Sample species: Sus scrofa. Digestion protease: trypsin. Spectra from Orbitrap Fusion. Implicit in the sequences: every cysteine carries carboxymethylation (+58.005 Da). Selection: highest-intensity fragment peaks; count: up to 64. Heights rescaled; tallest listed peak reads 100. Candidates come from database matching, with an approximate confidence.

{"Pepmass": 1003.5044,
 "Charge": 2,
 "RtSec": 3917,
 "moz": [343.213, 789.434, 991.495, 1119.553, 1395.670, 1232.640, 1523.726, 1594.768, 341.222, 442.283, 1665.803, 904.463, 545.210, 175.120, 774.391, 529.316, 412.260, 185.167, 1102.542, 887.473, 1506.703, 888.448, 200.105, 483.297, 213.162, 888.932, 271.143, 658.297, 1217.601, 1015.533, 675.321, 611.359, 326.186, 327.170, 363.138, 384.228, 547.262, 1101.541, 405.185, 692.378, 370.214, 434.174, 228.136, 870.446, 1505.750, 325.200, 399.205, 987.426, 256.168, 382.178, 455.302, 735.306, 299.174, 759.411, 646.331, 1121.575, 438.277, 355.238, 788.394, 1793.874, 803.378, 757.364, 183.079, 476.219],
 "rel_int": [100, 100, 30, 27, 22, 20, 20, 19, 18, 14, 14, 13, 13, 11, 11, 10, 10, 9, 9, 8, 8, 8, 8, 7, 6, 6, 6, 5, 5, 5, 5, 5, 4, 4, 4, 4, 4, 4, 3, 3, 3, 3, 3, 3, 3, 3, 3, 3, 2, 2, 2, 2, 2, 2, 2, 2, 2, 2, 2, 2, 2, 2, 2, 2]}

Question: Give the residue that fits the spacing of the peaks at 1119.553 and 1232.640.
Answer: The interval measures 113.087 and matches leucine or isoleucine (L/I), residue mass 113.084.

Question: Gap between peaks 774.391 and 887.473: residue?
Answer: Observed 113.082, residue mass 113.084, matched to leucine or isoleucine (L/I).

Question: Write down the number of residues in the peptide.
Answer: Its length is 18 residues.

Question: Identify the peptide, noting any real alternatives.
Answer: LVQAAQM[Dioxidation]LQSDPYSVPAR, 0.90

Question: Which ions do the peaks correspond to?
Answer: 175.120 (y1); 185.167 (a2); 200.105 (int. QA); 213.162 (b2); 228.136 (int. VQ); 271.143 (int. QAA); 299.174 (int. VQA); 325.200 (y3-18); 326.186 (y3-17); 341.222 (b3); 343.213 (y3); 363.138 (int. AQM[Dioxidation]); 370.214 (int. VQAA); 399.205 (int. QAAQ); 405.185 (int. QM[Dioxidation]L); 412.260 (b4); 434.174 (int. AAQM[Dioxidation]); 442.283 (y4); 455.302 (a5); 476.219 (int. AQM[Dioxidation]L); 483.297 (b5); 529.316 (y5); 611.359 (b6); 692.378 (y6); 757.364 (b7-17); 774.391 (b7); 789.434 (y7); 870.446 (b8-17); 887.473 (b8); 888.932 (y16-17^2); 904.463 (y8); 991.495 (y9); 1015.533 (b9); 1101.541 (y10-18); 1119.553 (y10); 1217.601 (b11); 1232.640 (y11); 1395.670 (y12); 1506.703 (y13-17); 1523.726 (y13); 1594.768 (y14); 1665.803 (y15); 1793.874 (y16)

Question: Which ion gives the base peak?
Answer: m/z 343.213 represents y3, namely the last 3 residues (PAR), charge 1+.

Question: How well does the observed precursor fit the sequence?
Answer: m/z calculated: 1003.5042. Resulting error: +0.2 ppm.

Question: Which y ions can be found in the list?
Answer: y1, y3, y4, y5, y6, y7, y8, y9, y10, y11, y12, y13, y14, y15 and y16.